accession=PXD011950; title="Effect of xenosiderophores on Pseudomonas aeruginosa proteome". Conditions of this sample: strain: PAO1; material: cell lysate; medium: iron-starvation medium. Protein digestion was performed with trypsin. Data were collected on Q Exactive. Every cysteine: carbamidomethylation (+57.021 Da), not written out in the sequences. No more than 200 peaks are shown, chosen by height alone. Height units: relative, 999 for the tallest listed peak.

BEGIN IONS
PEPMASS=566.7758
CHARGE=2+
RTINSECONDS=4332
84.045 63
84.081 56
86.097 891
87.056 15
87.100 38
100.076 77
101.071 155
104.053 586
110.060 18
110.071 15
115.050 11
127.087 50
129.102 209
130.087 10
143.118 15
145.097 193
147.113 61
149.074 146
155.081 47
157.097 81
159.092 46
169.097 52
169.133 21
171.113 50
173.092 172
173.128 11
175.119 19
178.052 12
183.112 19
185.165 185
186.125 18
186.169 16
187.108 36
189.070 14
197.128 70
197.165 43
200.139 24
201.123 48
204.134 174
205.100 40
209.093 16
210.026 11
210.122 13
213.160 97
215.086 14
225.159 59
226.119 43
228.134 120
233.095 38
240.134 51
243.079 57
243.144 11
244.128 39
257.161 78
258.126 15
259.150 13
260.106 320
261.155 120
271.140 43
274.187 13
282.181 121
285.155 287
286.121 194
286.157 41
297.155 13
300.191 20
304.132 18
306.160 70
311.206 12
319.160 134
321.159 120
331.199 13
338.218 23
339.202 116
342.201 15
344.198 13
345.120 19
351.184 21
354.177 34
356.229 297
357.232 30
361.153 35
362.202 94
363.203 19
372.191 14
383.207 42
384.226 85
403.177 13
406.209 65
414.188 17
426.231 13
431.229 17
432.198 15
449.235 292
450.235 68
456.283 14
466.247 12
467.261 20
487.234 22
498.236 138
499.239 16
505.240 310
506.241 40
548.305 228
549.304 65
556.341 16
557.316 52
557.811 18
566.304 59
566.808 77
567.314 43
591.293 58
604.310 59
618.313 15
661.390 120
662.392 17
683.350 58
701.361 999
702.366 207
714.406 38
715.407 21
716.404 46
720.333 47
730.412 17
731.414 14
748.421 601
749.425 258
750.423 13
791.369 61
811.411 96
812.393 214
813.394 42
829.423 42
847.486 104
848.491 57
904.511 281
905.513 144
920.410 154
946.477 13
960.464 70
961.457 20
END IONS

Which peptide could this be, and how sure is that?
1. ATMQPVWDGK (near certain)

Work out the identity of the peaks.
84.045 is Imm-Q-NH3, 84.081 is Imm-K-NH3, 101.071 is Imm-Q, 104.053 is Imm-M, 129.102 is y1-H2O, 130.087 is y1-NH3, 145.097 is a2, 147.113 is y1, 155.081 is b2-H2O, 159.092 is Imm-W, 173.092 is b2, 186.125 is y2-H2O, 187.108 is y2-NH3, 204.134 is y2, 286.121 is b3-H2O, 304.132 is b3, 319.160 is y3, 351.184 is y6²⁺, 361.153 is TMQ internal, 383.207 is PVW internal, 406.209 is y7-H2O²⁺, 487.234 is y4-H2O, 498.236 is PVWD internal, 499.239 is PVWD internal M+1, 505.240 is y4, 506.241 is y4 M+1, 604.310 is y5, 683.350 is y6-H2O, 701.361 is y6, 702.366 is y6 M+1, 811.411 is y7-H2O, 812.393 is y7-NH3, 813.394 is y7-NH3 M+1, 829.423 is y7, 960.464 is y8
Apparently also in the isolation window: GGLGVSIVSTNK/2 at m/z 566.32, with 115.050 is b2, 228.134 is b3, 261.155 is y2, 285.155 is b4, 362.202 is y3, 384.226 is b5, 449.235 is y4, 548.305 is y5, 661.390 is y6, 748.421 is y7, 847.486 is y8, 904.511 is y9